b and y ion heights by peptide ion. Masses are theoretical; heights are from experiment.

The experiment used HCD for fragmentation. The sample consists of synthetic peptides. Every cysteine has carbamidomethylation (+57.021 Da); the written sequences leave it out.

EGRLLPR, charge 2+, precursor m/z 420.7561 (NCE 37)
```
175.119(859) y1
187.071(20) b2
272.172(999) y2
327.724(40) y5^2
343.172(380) b3
356.235(569) y6^2
385.256(509) y3
456.257(300) b4
498.340(699) y4
569.341(470) b5
666.393(40) b6
```

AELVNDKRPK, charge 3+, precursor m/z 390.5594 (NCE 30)
```
147.113(20) y1
201.087(420) b2
244.166(120) y2
264.684(50) y4^2
314.171(30) b3
322.198(40) y5^2
379.219(589) y6^2
400.267(160) y3
428.754(709) y7^2
485.296(999) y8^2
528.362(480) y4
549.817(260) y9^2
643.389(190) y5
757.432(779) y6
856.500(180) y7
```

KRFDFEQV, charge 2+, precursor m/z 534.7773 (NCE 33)
```
118.086(92) y1
246.145(126) y2
412.208(276) b6^2
476.238(241) b7^2
547.299(597) b4
694.367(333) b5
823.410(999) b6
951.468(218) b7
```

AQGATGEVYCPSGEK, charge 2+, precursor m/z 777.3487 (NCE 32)
```
147.113(30) y1
200.103(450) b2
257.124(519) b3
276.155(20) y2
328.162(90) b4
333.177(90) y3
420.209(60) y4
429.209(30) b5
470.216(10) y8^2
486.231(10) b6
517.262(999) y5
615.273(30) b7
677.292(470) y6
714.342(20) b8
840.356(569) y7
939.424(330) y8
1068.467(140) y9
1125.488(509) y10
1226.536(450) y11
1297.573(90) y12
1354.594(460) y13
```

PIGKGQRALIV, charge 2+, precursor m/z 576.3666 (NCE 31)
```
118.086(30) y1
211.144(300) b2
231.170(90) y2
268.166(120) b3
369.224(20) b7^2
396.261(60) b4
404.743(60) b8^2
442.787(40) y8^2
453.282(20) b5
461.285(549) b9^2
471.298(260) y9^2
517.827(689) b10^2
527.840(230) y10^2
571.393(20) y5
581.341(10) b6
699.451(40) y6
737.442(20) b7
756.473(440) y7
808.479(20) b8
884.568(100) y8
921.563(130) b9
941.589(999) y9
1034.647(30) b10
1054.673(130) y10
```

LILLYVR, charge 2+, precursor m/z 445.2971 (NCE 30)
```
175.119(90) y1
227.175(280) b2
274.187(20) y2
332.213(10) y5^2
340.259(40) b3
437.251(190) y3
550.335(270) y4
663.419(999) y5
776.503(100) y6
```

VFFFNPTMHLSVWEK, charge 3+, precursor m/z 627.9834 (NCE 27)
```
147.113(130) y1
247.144(220) b2
276.155(30) y2
394.213(40) b3
462.235(40) y3
614.313(360) y10^2
648.335(50) y5
671.335(310) y11^2
744.869(320) y12^2
761.419(50) y6
818.403(999) y13^2
891.937(250) y14^2
898.478(70) y7
1029.519(40) y8
1227.619(170) y10
1341.662(50) y11
```

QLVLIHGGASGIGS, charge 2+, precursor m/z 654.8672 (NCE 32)
```
106.050(441) y1
163.071(999) y2
242.150(697) b2
276.155(116) y3
333.177(58) y4
341.218(430) b3
409.748(12) b8^2
420.209(46) y5
445.266(23) b9^2
454.302(174) b4
488.782(35) b10^2
517.293(105) b11^2
548.267(23) y7
567.386(70) b5
602.346(23) b13^2
605.289(58) y8
704.445(116) b6
742.348(325) y9
761.467(81) b7
818.488(58) b8
855.432(128) y10
889.525(116) b9
968.516(256) y11
976.557(70) b10
1033.579(627) b11
1067.584(383) y12
1146.663(139) b12
1180.668(46) y13
1203.684(23) b13
```

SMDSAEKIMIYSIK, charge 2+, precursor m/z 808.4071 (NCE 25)
```
147.113(509) y1
219.080(290) b2
260.197(340) y2
334.107(250) b3
347.229(619) y3
421.139(140) b4
492.176(150) b5
510.292(609) y4
553.765(80) b10^2
562.823(100) y9^2
598.341(170) y10^2
621.218(230) b6
623.376(180) y5
641.857(999) y11^2
678.812(160) b12^2
699.371(999) y12^2
754.417(609) y6
764.891(180) y13^2
862.398(509) b8
867.501(579) y7
993.438(420) b9
995.596(639) y8
1106.522(539) b10
1124.638(490) y9
1195.676(250) y10
1269.585(310) b11
1282.708(160) y11
1356.617(370) b12
1397.734(420) y12
1469.701(340) b13
```

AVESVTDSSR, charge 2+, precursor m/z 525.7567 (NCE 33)
```
171.113(400) b2
175.119(40) y1
262.151(20) y2
283.132(20) y5^2
300.155(70) b3
349.183(250) y3
387.187(50) b4
464.210(210) y4
565.258(689) y5
664.326(270) y6
751.358(739) y7
880.401(999) y8
```

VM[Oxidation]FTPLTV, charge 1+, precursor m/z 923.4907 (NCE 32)
```
219.134(310) y2
247.111(999) b2
332.218(60) y3
394.180(440) b3
429.271(779) y4
495.227(320) b4
530.318(110) y5
592.280(40) b5
677.387(20) y6
705.364(40) b6
806.412(20) b7
```

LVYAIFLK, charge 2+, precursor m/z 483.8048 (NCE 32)
```
147.113(130) y1
213.160(340) b2
260.197(170) y2
376.223(20) b3
377.729(20) y6^2
407.265(330) y3
447.260(30) b4
520.349(170) y4
591.386(230) y5
754.450(999) y6
853.518(140) y7
```

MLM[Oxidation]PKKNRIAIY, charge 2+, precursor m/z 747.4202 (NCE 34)
```
182.081(100) y1
245.132(450) b2
295.165(50) y2
392.167(130) b3
503.314(100) y8^2
508.281(20) b8^2
551.840(330) y9^2
600.341(50) b10^2
625.358(120) y10^2
635.388(40) y5
656.883(150) b11^2
681.900(30) y11^2
749.430(200) y6
877.525(320) y7
1005.620(110) y8
1102.673(999) y9
1249.708(30) y10
```

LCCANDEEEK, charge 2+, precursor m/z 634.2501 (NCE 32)
```
147.113(100) y1
274.122(320) b2
276.155(130) y2
577.708(210) y9^2
649.268(130) y5
763.310(220) y6
834.348(500) y7
994.378(999) y8
1154.409(120) y9
```